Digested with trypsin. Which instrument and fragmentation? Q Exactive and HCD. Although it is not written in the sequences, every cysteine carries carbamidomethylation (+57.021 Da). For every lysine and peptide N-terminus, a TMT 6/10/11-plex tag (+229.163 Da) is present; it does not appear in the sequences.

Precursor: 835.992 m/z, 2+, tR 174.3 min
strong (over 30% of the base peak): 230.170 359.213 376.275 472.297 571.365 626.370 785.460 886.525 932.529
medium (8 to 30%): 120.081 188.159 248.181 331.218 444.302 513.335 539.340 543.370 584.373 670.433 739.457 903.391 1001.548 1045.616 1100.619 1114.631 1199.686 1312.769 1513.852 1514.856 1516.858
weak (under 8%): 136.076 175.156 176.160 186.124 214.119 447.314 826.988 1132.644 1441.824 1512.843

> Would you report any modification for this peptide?
No, there is none to report.

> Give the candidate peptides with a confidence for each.
ELVVDFLSYK, near certain

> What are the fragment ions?
  120.081 imm F
  136.076 imm Y
  230.170 intact tag
  331.218 a1
  359.213 b1
  376.275 y1
  444.302 a2
  472.297 b2
  539.340 y2
  543.370 a3
  571.365 b3
  626.370 y3
  670.433 b4
  739.457 y4
  785.460 b5
  826.988 precursor-H2O++
  886.525 y5
  932.529 b6
  1001.548 y6
  1045.616 b7
  1100.619 y7
  1114.631 b8-H2O
  1132.644 b8
  1199.686 y8
  1312.769 y9